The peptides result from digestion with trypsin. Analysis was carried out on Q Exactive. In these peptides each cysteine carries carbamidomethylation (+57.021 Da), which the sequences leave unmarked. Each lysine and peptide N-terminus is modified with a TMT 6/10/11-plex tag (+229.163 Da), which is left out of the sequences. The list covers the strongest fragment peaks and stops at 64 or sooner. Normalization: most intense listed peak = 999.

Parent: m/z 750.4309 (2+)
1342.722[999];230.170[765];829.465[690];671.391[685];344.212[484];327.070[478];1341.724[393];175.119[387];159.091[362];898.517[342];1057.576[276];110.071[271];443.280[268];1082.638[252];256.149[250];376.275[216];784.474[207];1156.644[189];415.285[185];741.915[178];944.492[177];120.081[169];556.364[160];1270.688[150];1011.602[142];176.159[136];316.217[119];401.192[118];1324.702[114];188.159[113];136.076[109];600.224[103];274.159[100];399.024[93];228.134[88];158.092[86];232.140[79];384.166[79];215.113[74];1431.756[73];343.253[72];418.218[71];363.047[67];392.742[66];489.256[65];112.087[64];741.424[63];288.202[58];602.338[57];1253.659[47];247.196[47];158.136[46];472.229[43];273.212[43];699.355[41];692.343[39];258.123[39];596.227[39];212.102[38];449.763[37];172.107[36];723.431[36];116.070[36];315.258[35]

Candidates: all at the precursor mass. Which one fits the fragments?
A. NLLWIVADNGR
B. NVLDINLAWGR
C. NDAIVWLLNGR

B = NVLDINLAWGR. The b and y ions that match come to 4 for A, 17 for B and 4 for C.

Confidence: 0.99
Fragment assignments:
230.17,cleaved tag
829.47,y7
671.39,b4
344.21,b1
175.12,y1
159.09,immonium W
898.52,b6
1057.58,y9
443.28,b2
1082.64,b8
784.47,b5
1156.64,y10
415.29,a2
741.92,prec-NH3²⁺
944.49,y8
556.36,b3
1011.60,b7
316.22,a1
401.19,y3-NH3
228.13,IN internal
158.09,y1-NH3
232.14,y2
215.11,y2-NH3
418.22,y3
489.26,y4
112.09,immonium R-NH3
741.42,prec-H2O²⁺
602.34,y5
472.23,y4-NH3
699.36,y6-NH3
258.12,AW internal